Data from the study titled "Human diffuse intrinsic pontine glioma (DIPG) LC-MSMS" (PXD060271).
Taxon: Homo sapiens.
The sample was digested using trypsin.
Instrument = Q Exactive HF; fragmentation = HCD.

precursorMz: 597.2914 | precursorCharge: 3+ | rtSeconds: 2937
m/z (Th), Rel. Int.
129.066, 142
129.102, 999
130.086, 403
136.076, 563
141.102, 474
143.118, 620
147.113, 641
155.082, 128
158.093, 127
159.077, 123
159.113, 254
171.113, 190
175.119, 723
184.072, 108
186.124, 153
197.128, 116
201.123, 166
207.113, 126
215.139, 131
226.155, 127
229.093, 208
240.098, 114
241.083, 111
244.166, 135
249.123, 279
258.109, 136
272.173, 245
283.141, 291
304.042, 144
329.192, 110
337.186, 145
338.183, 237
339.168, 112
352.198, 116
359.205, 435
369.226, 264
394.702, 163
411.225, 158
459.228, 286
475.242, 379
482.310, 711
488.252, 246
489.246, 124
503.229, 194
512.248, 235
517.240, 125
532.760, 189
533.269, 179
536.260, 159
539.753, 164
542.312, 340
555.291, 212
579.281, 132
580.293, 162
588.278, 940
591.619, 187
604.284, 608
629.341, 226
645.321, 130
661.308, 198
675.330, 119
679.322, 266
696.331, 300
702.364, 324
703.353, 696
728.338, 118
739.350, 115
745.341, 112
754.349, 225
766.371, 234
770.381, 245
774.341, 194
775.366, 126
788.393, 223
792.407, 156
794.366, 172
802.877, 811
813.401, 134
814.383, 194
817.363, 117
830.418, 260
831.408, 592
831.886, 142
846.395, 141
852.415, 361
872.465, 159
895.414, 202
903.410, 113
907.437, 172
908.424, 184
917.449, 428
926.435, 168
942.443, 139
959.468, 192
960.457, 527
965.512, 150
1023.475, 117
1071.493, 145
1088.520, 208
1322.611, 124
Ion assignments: 175.119 -> y1 +R | 338.183 -> y2 +Y | 475.242 -> y3 +H | 604.284 -> y4 +E | 703.353 -> y5 +V | 831.408 -> y6 +Q | 960.457 -> y7 +E | 1088.520 -> y8 +Q | 1322.611 -> y10 +SF | 754.349 -> y12(2+) +GQ | 802.877 -> y13(2+) +P | 186.124 -> b1 +(+57.02)-K | 555.291 -> b5 | 702.364 -> b6 +F | 830.418 -> b7 +Q | 959.468 -> b8 +E | 158.093 -> y1-17 | 814.383 -> y6-17 | 1071.493 -> y8-17 | 745.341 -> y12-18(2+) | 794.366 -> y13-17(2+) | 942.443 -> b8-17 | 591.619 -> precursor-17(3+) | 283.141 -> int(PGQ) | 517.240 -> int(PGQSF) | 136.076 -> Imm-Y
Plausible peptides:
1) (+57.02)-KPGQSFQEQVEHYR (prob. 0.60)
2) K(+57.02)PGQSFQEQVEHYR (prob. 0.25)
These differ only in where the modification sits.
Species: Homo sapiens; Measured neutral mass: 1788.852 Da